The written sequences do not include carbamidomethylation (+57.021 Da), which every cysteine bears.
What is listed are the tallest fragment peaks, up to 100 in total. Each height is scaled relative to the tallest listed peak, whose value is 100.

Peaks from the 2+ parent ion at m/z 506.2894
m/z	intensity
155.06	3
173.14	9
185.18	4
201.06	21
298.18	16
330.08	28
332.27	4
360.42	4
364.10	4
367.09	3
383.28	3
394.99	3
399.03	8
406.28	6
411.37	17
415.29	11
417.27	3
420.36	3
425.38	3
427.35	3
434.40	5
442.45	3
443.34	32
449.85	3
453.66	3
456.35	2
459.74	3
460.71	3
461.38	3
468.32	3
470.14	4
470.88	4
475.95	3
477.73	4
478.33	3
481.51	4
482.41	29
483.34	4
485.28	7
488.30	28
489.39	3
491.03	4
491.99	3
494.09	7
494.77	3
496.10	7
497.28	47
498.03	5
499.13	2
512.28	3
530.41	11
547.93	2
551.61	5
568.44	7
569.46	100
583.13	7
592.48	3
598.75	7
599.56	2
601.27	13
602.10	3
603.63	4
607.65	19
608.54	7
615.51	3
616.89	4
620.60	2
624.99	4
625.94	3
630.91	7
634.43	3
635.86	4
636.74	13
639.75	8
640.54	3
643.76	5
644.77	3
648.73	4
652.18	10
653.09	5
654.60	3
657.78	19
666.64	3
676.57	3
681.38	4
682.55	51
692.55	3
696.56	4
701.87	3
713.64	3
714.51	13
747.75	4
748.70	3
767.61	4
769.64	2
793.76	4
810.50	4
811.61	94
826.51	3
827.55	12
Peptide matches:
- AEEISALLR[Label:13C(6)15N(4)] (0.99)
Mods: a heavy SILAC label on R9 | Elemental formula: C37[13C]6H76N8[15N]4O15 | Monoisotopic mass: 1010.5636 Da | Precursor error: +0.7 ppm | Explained intensity: 58% | Bonds covered: 7 of 8 | Precursor neutral mass: 1010.564 Da
Ions assigned: 185.18 y1, 298.18 y2, 411.37 y3, 482.41 y4, 569.46 y5, 682.55 y6, 811.61 y7, 201.06 b2, 330.08 b3, 443.34 b4, 530.41 b5, 601.27 b6, 714.51 b7, 827.55 b8, 512.28 b5-H2O, 173.14 a2, 415.29 a4, 497.28 p-H2O^2, 483.34 y4 M+1, 602.10 b6 M+1

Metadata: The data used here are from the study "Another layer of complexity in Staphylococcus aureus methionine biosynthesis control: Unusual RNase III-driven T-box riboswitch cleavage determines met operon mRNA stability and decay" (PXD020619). Species sampled: Staphylococcus aureus subsp. aureus str. Newman. For digestion, trypsin was used. Note that fragmentation was by CID. Fragment tolerance: 0.5 m/z.